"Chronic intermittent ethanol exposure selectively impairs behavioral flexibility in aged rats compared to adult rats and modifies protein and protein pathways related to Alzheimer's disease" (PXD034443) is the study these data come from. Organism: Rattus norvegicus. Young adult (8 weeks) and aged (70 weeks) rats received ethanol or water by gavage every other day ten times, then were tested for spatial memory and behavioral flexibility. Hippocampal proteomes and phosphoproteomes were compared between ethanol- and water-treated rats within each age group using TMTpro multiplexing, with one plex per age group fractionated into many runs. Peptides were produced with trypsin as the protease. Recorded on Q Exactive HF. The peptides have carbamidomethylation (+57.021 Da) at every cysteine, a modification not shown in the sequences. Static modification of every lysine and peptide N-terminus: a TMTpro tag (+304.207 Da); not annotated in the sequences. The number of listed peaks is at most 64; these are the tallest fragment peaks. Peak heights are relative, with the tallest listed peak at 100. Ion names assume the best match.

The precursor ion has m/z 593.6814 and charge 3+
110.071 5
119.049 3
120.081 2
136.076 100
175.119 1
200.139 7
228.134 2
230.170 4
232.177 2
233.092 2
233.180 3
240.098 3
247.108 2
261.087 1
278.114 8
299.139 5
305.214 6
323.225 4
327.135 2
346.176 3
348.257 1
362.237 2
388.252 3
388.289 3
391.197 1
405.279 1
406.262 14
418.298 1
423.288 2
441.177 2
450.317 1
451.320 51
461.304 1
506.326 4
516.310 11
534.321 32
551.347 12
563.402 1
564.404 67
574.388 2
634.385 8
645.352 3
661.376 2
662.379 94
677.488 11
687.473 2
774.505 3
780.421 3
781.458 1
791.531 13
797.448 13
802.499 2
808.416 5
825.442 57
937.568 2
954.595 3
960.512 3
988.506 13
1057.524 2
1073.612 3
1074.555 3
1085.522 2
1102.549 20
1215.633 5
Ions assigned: {"y1 +K": 451.320, "y2 +L": 564.404, "y3 +I": 677.488, "y4 +N": 791.531, "y5 +Y": 954.595, "b1 +T": 406.262, "b2 +Q": 534.321, "b3 +Q": 662.379, "b4 +Y": 825.442, "b5 +Y": 988.506, "b6 +N": 1102.549, "b7 +I": 1215.633, "y4-NH3": 774.505, "y5-NH3": 937.568, "b2-H2O": 516.310, "b3-NH3": 645.352, "b4-NH3": 808.416, "b6-NH3": 1085.522, "a2": 506.326, "a3": 634.385, "a4": 797.448, "a5": 960.512, "a6": 1074.555, "int(NI-CO)": 200.139, "int(NI)": 228.134, "int(YN)": 278.114, "int(YY-CO)": 299.139, "int(YY)": 327.135, "int(YNI)": 391.197, "int(YYN)": 441.177, "imm Y": 136.076, "tag ion": 305.214}
Top candidate: TQQYYNILK [0.99]
Modifications: only the fixed ones
Chemical formula: C70[13C]14H133N15[15N]4O22
Precursor error: +0.0 ppm
Share of listed intensity explained: 88%
Backbone bonds with an ion: 8 of 8
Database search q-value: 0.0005
From protein: Medium-chain acyl-CoA ligase ACSF2, mitochondrial (Acsf2, Q499N5)
Residues: 183-191
Species: Rattus norvegicus
Residues whose order the peaks leave open: none